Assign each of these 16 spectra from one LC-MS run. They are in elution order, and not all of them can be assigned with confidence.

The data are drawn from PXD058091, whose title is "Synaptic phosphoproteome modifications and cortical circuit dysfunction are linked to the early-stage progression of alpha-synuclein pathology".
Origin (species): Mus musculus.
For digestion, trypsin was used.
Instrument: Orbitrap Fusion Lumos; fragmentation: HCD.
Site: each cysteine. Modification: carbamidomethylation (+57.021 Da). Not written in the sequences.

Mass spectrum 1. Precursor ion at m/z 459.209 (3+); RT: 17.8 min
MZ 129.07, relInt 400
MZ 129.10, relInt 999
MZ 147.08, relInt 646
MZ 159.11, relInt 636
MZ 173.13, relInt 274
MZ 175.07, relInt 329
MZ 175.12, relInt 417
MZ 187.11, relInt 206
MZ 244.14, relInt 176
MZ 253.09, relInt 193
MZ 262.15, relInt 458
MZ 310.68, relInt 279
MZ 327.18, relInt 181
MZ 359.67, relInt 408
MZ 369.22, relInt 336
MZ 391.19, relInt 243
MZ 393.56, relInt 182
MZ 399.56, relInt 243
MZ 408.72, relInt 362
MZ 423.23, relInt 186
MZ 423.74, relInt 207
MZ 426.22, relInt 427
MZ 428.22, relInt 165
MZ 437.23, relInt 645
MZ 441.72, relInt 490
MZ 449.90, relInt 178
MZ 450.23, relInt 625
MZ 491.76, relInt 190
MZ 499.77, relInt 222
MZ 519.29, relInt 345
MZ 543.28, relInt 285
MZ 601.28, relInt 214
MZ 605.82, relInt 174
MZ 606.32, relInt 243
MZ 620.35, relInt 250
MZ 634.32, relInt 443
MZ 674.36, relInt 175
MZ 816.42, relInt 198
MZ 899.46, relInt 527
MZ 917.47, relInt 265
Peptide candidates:
1. SSSVTS[+79.9663]IDKESR	0.98
Mods: phosphorylation on S6 | Monoisotopic mass: 1374.6028 Da | Bond coverage: 6 of 11
Ions assigned:
175.12  y1+
262.15  y2+
391.19  y3+
519.29  y4+
634.32  y5+
601.28  y10++
175.07  b2+
244.14  y2-H2O+
816.42  y7-H3PO4+
408.72  y7-H3PO4++
917.47  y8-H3PO4+
147.08  a2+

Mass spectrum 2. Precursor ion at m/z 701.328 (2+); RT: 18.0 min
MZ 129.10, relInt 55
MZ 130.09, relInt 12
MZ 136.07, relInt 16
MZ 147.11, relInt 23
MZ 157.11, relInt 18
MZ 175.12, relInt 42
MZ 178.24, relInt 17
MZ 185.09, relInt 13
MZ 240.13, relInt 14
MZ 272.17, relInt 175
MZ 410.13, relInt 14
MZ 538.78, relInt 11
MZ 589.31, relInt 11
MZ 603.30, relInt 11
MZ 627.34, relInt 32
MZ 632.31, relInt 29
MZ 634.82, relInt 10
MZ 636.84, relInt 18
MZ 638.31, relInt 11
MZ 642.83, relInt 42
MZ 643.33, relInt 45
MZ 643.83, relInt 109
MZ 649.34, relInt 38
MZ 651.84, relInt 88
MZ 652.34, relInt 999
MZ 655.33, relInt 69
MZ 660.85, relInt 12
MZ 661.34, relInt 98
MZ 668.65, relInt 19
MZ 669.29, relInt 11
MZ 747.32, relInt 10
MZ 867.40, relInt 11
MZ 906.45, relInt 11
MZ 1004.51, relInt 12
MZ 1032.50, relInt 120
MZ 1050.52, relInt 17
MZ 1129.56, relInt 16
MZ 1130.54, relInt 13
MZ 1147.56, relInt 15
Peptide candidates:
1. RMAGPAAPPGGS[+79.9663]PR	0.90
Mods: phosphorylation on S12 | Monoisotopic mass: 1400.6384 Da | Bond coverage: 3 of 13 | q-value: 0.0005
Ions assigned:
175.12  y1+
272.17  y2+
747.32  y7+
655.33  b7+
157.11  y1-H2O+
649.34  y7-H3PO4+
1147.56  y13-H3PO4+
1032.50  b12-H3PO4+
1129.56  b13-H3PO4+
627.34  a7+
652.34  precursor-H3PO4++
240.13  internal PAA

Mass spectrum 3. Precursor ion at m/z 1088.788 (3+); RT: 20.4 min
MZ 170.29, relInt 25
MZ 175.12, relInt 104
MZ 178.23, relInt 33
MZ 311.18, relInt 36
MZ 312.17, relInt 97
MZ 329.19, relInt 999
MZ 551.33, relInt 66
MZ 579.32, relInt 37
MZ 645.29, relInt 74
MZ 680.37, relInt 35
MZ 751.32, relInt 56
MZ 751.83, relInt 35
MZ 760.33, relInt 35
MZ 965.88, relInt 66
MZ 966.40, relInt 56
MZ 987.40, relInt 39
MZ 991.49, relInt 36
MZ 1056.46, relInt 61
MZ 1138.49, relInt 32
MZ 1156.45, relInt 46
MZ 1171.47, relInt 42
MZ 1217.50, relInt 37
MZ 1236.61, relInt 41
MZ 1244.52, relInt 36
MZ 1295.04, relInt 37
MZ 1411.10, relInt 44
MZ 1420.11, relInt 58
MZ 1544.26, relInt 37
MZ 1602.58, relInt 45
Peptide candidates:
1. LSLQHTQQNADGQEDGESERNS[+79.9663]DGSGDPGR	0.45
2. LSLQHTQQNADGQEDGES[+79.9663]ERNSDGSGDPGR	0.45
Ions assigned, assuming the first:
175.12  y1+
329.19  y3+
645.29  y7+
760.33  y8+
579.32  b5+
680.37  b6+
1236.61  b11+
311.18  y3-H2O+
312.17  y3-NH3+
751.32  y15-H3PO4++
965.88  y19-H3PO4++
1244.52  b22-NH3++
551.33  a5+

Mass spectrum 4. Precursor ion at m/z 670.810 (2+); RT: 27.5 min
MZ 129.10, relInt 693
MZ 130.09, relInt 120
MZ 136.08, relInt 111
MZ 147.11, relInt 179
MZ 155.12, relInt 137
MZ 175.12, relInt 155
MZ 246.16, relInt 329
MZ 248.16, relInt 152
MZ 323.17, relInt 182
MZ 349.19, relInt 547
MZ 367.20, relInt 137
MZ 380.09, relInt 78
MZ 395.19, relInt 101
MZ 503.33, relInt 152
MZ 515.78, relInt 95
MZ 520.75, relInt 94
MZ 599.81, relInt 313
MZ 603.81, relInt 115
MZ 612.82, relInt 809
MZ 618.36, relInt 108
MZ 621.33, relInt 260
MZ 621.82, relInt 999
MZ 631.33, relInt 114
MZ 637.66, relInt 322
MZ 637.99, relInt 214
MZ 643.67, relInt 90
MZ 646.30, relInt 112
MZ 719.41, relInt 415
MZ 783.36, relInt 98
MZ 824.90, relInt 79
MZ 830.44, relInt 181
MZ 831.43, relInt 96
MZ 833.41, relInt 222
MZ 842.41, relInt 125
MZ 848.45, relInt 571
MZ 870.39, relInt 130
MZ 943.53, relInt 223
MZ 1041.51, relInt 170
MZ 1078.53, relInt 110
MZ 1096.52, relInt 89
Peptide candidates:
1. [-17.0265]-QTS[+79.9663]IETDRVTK	0.85
2. [-17.0265]-QT[+79.9663]SIETDRVTK	0.15
Mods: cyclisation to pyroglutamate on the N-terminus and phosphorylation on S3 | Monoisotopic mass: 1339.6021 Da | Bond coverage: 7 of 10 | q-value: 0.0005
Ions assigned, assuming the first:
147.11  y1+
248.16  y2+
503.33  y4+
618.36  y5+
719.41  y6+
848.45  y7+
380.09  b3+
129.10  y1-H2O+
130.09  y1-NH3+
830.44  y7-H2O+
831.43  y7-NH3+
943.53  y8-H2O+
515.78  y9-H3PO4++
395.19  b4-H3PO4+
1096.52  b10-H3PO4+
621.82  precursor-H3PO4++

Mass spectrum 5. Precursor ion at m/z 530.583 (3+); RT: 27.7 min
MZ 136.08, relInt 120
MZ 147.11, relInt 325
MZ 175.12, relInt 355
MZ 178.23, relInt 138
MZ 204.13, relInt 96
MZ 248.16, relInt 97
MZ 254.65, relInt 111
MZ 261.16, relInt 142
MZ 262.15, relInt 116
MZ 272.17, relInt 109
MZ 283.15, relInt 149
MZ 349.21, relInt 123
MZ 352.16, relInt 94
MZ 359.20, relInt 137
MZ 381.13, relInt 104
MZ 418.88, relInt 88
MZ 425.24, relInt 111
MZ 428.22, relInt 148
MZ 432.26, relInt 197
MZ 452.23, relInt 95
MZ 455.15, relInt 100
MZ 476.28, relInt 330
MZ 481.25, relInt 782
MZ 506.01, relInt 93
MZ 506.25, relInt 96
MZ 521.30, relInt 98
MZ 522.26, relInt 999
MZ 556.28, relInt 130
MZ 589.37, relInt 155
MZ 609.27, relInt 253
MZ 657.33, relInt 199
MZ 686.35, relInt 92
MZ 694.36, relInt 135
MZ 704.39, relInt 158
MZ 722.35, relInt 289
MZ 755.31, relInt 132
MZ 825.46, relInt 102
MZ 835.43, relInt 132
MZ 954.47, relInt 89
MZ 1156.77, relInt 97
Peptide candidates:
1. VDHGAEIITQS[+79.9663]PSR	0.99
Mods: phosphorylation on S11 | Monoisotopic mass: 1588.7247 Da | Bond coverage: 7 of 13
Ions assigned:
175.12  y1+
262.15  y2+
359.20  y3+
755.31  y6+
352.16  b3+
609.27  b6+
722.35  b7+
835.43  b8+
428.22  y4-H3PO4+
556.28  y5-H3PO4+
657.33  y6-H3PO4+

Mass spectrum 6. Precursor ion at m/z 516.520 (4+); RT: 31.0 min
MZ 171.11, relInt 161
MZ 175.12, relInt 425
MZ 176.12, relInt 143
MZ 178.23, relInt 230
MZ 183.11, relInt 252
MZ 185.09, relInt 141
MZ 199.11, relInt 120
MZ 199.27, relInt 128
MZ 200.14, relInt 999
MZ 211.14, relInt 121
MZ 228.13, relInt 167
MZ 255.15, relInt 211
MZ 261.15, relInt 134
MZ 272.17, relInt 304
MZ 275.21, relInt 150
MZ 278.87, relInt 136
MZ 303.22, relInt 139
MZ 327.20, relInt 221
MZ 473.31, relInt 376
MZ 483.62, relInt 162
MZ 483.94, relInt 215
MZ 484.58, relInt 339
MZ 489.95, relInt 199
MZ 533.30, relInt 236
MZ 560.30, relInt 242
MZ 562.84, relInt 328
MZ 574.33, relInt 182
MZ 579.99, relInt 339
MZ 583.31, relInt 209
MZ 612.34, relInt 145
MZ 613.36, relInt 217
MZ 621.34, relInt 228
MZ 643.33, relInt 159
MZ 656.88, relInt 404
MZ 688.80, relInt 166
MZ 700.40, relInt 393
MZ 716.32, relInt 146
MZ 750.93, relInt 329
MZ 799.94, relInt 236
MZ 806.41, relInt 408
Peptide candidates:
1. NLGT[+79.9663]PTSSTPRPSITPTKK	0.95
Mods: phosphorylation on T4 | Monoisotopic mass: 2062.0460 Da | Bond coverage: 10 of 18 | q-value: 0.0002
Ions assigned:
275.21  y2+
473.31  y4+
562.84  y10++
613.36  y11++
656.88  y12++
700.40  y13++
750.93  y14++
533.30  y15+++
228.13  b2+
688.80  b13++
200.14  a2+
327.20  internal PTK

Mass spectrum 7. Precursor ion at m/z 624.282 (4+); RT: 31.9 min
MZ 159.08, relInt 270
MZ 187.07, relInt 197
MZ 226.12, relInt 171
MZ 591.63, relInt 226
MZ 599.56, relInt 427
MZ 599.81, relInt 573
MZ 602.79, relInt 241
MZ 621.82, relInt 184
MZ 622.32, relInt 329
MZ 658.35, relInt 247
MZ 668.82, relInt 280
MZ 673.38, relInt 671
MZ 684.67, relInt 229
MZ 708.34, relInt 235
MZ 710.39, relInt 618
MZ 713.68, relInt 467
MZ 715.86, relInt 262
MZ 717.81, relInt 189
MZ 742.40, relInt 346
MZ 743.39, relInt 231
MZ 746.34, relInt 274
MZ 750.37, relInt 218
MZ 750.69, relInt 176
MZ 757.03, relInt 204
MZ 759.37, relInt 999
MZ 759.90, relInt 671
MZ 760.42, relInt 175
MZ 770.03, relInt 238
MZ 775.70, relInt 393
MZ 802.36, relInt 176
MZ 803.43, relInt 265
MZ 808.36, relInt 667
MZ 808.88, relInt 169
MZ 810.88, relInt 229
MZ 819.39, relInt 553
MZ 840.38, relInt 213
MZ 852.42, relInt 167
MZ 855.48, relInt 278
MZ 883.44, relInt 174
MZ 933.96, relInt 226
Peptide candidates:
1. AGESANTKDSVDDNHLS[+79.9663]PSRWK	0.90
Mods: phosphorylation on S17 | Monoisotopic mass: 2493.0922 Da | Bond coverage: 7 of 21 | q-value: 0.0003
Ions assigned:
673.38  y5+
840.38  y6+
602.79  y9++
717.81  y11++
746.34  y19+++
808.36  y21+++
759.37  b8+
742.40  y6-H3PO4+
855.48  y7-H3PO4+
668.82  y11-H3PO4++
802.36  y13-NH3++
819.39  y14-H3PO4++
883.44  y15-H3PO4++
933.96  y16-H3PO4++
159.08  internal SA
187.07  internal GE

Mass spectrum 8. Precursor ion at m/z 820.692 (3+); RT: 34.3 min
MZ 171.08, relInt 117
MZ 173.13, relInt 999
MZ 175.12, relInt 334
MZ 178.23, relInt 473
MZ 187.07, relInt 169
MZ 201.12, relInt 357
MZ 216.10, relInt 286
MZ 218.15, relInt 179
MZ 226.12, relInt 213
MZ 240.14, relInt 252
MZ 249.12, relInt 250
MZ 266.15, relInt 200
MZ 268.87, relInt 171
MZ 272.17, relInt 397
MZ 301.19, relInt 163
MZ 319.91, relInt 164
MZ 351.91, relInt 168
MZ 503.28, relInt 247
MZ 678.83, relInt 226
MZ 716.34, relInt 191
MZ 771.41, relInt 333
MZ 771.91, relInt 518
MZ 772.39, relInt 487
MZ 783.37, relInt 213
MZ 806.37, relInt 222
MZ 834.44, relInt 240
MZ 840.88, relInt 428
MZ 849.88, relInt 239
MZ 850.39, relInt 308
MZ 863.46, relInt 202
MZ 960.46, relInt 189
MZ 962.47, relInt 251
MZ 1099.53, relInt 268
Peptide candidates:
1. SLFTSQSS[+79.9663]GEGEAHQTTESPTAK	0.70
2. SLFTSQS[+79.9663]SGEGEAHQTTESPTAK	0.15
3. something unlisted	0.15
Ions assigned, assuming the first:
218.15  y2+
503.28  y5+
834.44  y8+
962.47  y9+
1099.53  y10+
678.83  y13++
201.12  b2+
716.34  y7-NH3+
806.37  y16-H3PO4++
849.88  y17-H3PO4++
173.13  a2+

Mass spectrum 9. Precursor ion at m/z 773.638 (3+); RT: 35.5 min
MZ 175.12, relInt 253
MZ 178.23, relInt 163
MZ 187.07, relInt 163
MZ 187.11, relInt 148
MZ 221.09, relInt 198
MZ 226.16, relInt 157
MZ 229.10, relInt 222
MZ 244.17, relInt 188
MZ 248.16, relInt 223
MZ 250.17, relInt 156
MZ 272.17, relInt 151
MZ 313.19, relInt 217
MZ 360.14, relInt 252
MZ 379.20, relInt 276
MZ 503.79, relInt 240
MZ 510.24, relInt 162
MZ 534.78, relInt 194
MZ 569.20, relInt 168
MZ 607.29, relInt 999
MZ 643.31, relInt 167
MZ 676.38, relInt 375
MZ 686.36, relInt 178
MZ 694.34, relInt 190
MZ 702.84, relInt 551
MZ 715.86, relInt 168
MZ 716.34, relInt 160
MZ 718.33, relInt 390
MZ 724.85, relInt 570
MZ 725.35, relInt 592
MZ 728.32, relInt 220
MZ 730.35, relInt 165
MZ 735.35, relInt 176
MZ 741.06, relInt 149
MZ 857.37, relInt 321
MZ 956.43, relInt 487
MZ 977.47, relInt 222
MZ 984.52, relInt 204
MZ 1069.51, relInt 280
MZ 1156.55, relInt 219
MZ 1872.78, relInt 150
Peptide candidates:
1. YGGDSDHPSDGETS[+79.9663]VQPMMTK	0.35
2. YGGDSDHPSDGET[+79.9663]SVQPMMTK	0.30
3. YGGDSDHPS[+79.9663]DGETSVQPMMTK	0.15
4. YGGDS[+79.9663]DHPSDGETSVQPMMTK	0.10
Ions assigned, assuming the first:
248.16  y2+
379.20  y3+
510.24  y4+
607.29  y5+
735.35  y6+
221.09  b2+
718.33  y6-NH3+
360.14  internal PMM

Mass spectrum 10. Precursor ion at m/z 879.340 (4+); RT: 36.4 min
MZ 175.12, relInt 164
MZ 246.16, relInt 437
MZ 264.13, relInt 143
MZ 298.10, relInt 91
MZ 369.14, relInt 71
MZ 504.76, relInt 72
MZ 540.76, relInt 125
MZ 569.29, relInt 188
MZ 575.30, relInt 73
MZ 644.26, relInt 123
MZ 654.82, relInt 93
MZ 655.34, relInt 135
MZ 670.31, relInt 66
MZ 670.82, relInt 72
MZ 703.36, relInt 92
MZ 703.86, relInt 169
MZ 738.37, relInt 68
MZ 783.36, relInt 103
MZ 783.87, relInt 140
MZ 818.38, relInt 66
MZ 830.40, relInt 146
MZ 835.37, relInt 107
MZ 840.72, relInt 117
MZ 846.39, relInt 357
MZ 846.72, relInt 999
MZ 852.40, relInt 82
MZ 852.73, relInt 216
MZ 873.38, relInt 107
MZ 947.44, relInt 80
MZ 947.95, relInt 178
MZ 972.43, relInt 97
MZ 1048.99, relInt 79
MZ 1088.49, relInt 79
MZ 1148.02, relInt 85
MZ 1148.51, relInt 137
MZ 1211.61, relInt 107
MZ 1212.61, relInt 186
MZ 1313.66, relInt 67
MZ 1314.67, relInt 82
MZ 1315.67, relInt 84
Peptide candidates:
1. EGEAAGGDHETES[+79.9663]TSDKET[+79.9663]DIDDRYGDLDAR	0.15
2. EGEAAGGDHETESTS[+79.9663]DKET[+79.9663]DIDDRYGDLDAR	0.10
3. EGEAAGGDHET[+79.9663]ESTSDKET[+79.9663]DIDDRYGDLDAR	0.10
4. EGEAAGGDHETEST[+79.9663]SDKET[+79.9663]DIDDRYGDLDAR	0.05
5. something unlisted	0.60
Ions assigned, assuming the first:
175.12  y1+
246.16  y2+
540.76  y9++
654.82  y11++
818.38  y14-H3PO4++
298.10  b3-H2O+
369.14  b4-H2O+

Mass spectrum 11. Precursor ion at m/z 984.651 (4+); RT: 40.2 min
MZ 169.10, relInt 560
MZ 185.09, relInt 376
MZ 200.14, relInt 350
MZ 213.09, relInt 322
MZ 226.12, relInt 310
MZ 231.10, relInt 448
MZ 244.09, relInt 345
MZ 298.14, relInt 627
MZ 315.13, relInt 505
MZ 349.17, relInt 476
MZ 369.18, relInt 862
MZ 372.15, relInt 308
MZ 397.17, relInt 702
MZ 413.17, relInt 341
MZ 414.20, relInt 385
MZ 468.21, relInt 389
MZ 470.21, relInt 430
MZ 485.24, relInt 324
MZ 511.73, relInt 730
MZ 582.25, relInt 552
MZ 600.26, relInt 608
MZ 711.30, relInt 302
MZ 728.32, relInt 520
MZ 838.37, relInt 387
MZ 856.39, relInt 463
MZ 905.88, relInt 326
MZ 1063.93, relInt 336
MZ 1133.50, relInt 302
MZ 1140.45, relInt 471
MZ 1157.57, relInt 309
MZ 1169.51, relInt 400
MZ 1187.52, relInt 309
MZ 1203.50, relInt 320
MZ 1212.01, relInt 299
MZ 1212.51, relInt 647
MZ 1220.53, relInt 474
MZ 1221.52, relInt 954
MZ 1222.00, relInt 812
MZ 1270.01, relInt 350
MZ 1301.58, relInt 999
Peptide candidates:
1. QADVADQQTTELPAENGETENQS[+79.9663]PAS[+79.9663]EEEKEAKSD	0.60
2. QADVADQQTTELPAENGETENQS[+79.9663]PASEEEKEAKS[+79.9663]D	0.20
3. QADVADQQTTELPAENGET[+79.9663]ENQSPAS[+79.9663]EEEKEAKSD	0.10
4. something unlisted	0.10
Ions assigned, assuming the first:
349.17  y3+
468.21  y8++
315.13  b3+
414.20  b4+
485.24  b5+
600.26  b6+
728.32  b7+
856.39  b8+
1187.52  b11+
1133.50  y10-H3PO4+
1301.58  y12-H3PO4+
1063.93  y19-H3PO4++
397.17  b4-NH3+
582.25  b6-H2O+
711.30  b7-NH3+
838.37  b8-H2O+
1169.51  b11-H2O+
169.10  internal PA
200.14  internal AK
213.09  internal TE-H2O
231.10  internal TE
244.09  internal DQ
298.14  internal PAE
372.15  internal DQQ

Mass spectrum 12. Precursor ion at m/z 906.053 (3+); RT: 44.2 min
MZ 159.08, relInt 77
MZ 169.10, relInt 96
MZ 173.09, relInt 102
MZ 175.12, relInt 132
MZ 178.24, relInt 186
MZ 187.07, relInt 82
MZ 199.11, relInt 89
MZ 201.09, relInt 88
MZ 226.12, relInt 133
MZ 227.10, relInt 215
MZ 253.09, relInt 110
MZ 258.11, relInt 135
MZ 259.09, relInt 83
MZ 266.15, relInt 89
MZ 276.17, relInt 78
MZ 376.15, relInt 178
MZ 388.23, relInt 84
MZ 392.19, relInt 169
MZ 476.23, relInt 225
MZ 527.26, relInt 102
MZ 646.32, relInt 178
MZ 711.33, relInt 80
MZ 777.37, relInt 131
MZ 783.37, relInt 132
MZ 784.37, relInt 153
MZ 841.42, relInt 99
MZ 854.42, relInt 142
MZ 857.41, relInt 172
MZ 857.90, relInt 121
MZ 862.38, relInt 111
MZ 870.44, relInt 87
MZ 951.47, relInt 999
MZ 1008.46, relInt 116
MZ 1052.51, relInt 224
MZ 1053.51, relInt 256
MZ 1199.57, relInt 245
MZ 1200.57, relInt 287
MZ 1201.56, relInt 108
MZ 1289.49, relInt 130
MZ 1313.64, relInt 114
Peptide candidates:
1. NSS[+79.9663]PRS[+79.9663]PTNSSEIFTPAHEENVR	0.20
2. NSS[+79.9663]PRSPTNSS[+79.9663]EIFTPAHEENVR	0.10
3. NSSPRS[+79.9663]PTNSS[+79.9663]EIFTPAHEENVR	0.10
4. NSS[+79.9663]PRSPTNS[+79.9663]SEIFTPAHEENVR	0.10
5. something unlisted	0.50
Ions assigned, assuming the first:
175.12  y1+
388.23  y3+
646.32  y5+
783.37  y6+
392.19  y6++
854.42  y7+
951.47  y8+
476.23  y8++
1052.51  y9+
1199.57  y10+
1053.51  y9+ M+1
1200.57  y10+ M+1

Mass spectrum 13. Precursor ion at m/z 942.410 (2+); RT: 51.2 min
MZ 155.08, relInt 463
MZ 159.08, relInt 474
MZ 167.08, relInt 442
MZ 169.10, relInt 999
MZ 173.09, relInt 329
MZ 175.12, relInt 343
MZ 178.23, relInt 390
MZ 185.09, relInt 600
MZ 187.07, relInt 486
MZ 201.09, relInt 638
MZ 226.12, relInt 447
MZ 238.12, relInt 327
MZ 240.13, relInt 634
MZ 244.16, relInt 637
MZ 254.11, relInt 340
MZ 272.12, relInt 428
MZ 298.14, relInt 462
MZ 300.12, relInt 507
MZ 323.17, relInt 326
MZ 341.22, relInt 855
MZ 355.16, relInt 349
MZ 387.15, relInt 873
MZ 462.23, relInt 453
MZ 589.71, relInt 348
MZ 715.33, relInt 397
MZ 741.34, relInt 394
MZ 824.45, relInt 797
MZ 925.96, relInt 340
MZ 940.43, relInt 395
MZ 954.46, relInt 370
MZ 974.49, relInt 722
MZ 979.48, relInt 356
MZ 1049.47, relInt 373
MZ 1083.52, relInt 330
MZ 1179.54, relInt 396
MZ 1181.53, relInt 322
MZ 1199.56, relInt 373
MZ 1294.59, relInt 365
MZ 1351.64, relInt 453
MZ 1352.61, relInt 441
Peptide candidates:
1. SPSDLSPES[+79.9663]PVLSS[+79.9663]PPK	0.60
2. SPSDLSPES[+79.9663]PVLS[+79.9663]SPPK	0.15
3. SPSDLS[+79.9663]PESPVLSS[+79.9663]PPK	0.10
4. something unlisted	0.15
Ions assigned, assuming the first:
244.16  y2+
341.22  y3+
185.09  b2+
272.12  b3+
387.15  b4+
1199.56  y11-H3PO4+
167.08  b2-H2O+
254.11  b3-H2O+
300.12  internal PSD

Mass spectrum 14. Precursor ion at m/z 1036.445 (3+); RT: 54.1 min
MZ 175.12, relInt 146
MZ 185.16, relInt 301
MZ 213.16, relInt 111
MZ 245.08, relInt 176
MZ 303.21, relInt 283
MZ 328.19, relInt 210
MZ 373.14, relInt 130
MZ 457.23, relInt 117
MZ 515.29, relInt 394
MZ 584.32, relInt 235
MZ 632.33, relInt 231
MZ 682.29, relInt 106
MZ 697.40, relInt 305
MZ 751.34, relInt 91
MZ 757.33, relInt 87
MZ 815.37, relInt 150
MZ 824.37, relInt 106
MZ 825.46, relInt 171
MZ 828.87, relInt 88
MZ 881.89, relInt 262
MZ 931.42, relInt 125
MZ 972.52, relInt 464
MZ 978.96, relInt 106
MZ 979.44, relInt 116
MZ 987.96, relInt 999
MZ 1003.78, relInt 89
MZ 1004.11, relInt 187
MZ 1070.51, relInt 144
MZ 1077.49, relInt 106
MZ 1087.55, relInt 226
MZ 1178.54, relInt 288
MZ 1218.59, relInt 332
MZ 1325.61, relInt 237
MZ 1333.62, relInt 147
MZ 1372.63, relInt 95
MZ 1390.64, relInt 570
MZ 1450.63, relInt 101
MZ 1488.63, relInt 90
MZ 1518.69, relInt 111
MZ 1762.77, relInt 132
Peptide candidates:
1. IS[+79.9663]TASGDGRHYCYPHFTCAVDTENIR	0.20
2. ISTAS[+79.9663]GDGRHYCYPHFTCAVDTENIR	0.15
3. IST[+79.9663]ASGDGRHYCYPHFTCAVDTENIR	0.10
4. ISTASGDGRHYCY[+79.9663]PHFTCAVDTENIR	0.05
5. something unlisted	0.50
Ions assigned, assuming the first:
175.12  y1+
632.33  y5+
1077.49  y9+
1178.54  y10+
1325.61  y11+
1003.78  precursor-H3PO4+++
1004.11  precursor-H3PO4+++ M+1

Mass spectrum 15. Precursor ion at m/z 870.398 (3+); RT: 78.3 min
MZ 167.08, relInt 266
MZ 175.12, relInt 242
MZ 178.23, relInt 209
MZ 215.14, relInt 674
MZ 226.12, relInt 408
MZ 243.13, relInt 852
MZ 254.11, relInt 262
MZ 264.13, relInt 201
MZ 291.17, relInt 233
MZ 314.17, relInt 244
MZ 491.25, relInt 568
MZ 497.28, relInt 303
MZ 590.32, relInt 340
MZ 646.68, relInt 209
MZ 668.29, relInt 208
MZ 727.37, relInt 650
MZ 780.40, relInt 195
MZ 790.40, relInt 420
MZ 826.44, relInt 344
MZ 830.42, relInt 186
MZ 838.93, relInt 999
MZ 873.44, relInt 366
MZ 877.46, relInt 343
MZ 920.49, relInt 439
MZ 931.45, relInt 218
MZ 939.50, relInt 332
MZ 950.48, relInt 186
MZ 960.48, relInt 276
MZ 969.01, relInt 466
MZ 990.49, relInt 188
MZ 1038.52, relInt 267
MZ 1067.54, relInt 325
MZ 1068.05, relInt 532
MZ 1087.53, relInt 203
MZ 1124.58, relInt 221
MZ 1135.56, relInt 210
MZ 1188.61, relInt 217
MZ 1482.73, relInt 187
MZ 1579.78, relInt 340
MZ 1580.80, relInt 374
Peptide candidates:
1. LEASYSDS[+79.9663]PPGEEDLLVHVAEGSK	0.75
2. something unlisted	0.25
Ions assigned:
291.17  y3+
491.25  y5+
590.32  y6+
727.37  y7+
826.44  y8+
1482.73  y14+
1579.78  y15+
790.40  y15++
838.93  y16++
243.13  b2+
314.17  b3+
830.42  y16-NH3++
873.44  y17-H3PO4++
215.14  a2+

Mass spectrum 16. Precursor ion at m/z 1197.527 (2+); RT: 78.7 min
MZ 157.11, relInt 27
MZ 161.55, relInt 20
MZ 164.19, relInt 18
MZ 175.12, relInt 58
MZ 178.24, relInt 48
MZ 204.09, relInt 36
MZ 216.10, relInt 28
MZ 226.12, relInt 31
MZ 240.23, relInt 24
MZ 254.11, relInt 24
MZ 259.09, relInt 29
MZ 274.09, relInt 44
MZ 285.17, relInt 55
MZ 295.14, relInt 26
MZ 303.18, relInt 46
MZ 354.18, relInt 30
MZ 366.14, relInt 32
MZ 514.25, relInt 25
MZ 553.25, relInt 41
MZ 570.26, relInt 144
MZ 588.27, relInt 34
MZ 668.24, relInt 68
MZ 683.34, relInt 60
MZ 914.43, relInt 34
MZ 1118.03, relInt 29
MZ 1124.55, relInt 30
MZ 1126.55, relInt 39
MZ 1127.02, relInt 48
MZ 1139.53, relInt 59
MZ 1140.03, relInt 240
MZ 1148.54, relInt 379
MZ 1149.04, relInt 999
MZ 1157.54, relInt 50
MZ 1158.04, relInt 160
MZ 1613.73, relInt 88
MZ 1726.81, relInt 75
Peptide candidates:
1. RQS[+79.9663]TDLPTGWEEAYTFEGAR	0.75
2. RQST[+79.9663]DLPTGWEEAYTFEGAR	0.10
Ions assigned, assuming the first:
175.12  y1+
303.18  y3+
914.43  y8+
1613.73  y14+
1726.81  y15+
285.17  b2+
668.24  b5+
157.11  y1-H2O+
354.18  b3-H3PO4+
570.26  b5-H3PO4+
683.34  b6-H3PO4+
1124.55  b10-H3PO4+
1148.54  precursor-H3PO4++
1149.04  precursor-H3PO4++ M+1